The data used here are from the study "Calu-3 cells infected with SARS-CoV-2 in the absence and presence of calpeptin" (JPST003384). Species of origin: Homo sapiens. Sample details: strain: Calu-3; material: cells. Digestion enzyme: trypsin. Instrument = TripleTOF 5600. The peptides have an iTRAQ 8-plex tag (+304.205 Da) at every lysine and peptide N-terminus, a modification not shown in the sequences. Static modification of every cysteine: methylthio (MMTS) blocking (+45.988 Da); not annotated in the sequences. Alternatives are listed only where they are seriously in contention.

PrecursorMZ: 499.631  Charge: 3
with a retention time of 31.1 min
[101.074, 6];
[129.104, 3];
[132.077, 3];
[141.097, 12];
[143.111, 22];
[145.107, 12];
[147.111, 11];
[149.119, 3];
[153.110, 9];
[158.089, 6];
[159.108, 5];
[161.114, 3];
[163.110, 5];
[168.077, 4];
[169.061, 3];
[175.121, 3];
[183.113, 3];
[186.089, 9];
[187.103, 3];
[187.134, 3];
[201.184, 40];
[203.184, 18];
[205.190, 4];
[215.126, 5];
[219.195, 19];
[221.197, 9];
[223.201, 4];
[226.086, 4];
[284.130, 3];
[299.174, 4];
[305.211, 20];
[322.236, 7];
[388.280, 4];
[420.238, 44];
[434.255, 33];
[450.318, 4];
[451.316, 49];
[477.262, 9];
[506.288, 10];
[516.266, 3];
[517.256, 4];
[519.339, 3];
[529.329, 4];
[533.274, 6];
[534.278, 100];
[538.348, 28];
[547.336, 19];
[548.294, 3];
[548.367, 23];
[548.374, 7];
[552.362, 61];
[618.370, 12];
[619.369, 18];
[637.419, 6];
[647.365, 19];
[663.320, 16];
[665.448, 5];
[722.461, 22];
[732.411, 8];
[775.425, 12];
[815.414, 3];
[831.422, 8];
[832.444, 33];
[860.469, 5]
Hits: {"ELANQVSK": 0.95}
Mods: only the fixed ones | Molecular formula: C51[13C]14H113N17[15N]2O20 | Calculated monoisotopic mass: 1495.8820 Da | Bond coverage: 7 of 7 | Protein: Nucleolar RNA helicase 2 (DDX21, Q9NR30) | Protein positions: 271-278 | Organism: Homo sapiens | Measured neutral mass: 1495.871 Da
Fragment assignments: 451.316: y1, 538.348: y2, 637.419: y3, 434.255: b1, 547.336: b2, 618.370: b3, 732.411: b4, 860.469: b5, 529.329: b2-H2O, 519.339: a2, 305.211: intact tag
Another precursor seems to contribute: DNIQGITK [z=3] - 534.278: b2, 552.362: y2, 647.365: b3, 665.448: y3, 775.425: b4, 832.444: b5